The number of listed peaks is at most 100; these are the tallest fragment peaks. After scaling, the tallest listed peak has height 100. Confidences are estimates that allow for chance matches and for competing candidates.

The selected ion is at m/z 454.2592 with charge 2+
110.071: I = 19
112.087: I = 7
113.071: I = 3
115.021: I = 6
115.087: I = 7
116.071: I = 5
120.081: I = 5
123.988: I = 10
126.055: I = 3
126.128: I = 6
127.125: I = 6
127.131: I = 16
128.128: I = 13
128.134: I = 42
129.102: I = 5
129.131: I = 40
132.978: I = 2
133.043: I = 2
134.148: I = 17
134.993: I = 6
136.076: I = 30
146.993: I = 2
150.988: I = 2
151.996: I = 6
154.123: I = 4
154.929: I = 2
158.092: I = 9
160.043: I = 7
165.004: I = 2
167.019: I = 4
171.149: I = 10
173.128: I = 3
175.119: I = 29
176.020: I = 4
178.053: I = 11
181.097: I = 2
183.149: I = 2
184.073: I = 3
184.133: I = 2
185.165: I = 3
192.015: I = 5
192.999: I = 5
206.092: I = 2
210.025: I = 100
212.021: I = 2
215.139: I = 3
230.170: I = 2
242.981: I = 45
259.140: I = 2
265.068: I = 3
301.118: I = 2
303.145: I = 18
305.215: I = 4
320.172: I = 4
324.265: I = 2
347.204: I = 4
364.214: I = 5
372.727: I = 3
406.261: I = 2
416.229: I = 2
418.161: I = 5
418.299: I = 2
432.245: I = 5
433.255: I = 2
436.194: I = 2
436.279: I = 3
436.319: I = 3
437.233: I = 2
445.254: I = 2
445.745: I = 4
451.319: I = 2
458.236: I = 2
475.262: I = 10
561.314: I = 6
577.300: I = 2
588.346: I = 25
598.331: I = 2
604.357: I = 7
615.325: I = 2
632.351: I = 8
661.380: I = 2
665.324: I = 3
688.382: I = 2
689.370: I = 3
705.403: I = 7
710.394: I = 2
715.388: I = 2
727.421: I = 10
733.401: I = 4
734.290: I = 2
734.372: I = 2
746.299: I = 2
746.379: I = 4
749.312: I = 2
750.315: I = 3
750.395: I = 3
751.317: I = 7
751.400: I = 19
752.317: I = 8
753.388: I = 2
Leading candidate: YRIQATR
Estimated confidence: very strong
Mods: none | Molecular formula: C39H66N14O11 | Monoisotopic mass: 906.5035 Da | Precursor error: +0.3 ppm | Neutral mass: 906.504 Da
Assigned peaks:
175.119	y1
347.204	y3
475.262	y4
588.346	y5
372.727	y6^2+
320.172	b2
433.255	b3
561.314	b4
632.351	b5
733.401	b6
158.092	y1-NH3
259.140	y2-NH3
458.236	y4-NH3
727.421	y6-NH3
364.214	y6-NH3^2+
303.145	b2-NH3
416.229	b3-NH3
615.325	b5-NH3
715.388	b6-H2O
604.357	a5
705.403	a6
445.254	precursor-H2O^2+
445.745	precursor-NH3^2+
112.087	Imm-R-NH3
136.076	Imm-Y

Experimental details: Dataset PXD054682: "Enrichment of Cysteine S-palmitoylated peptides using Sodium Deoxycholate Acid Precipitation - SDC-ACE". The study's record names Acyrthosiphon pisum and Mus musculus. The proteins underwent trypsin digestion. Fragmentation = HCD.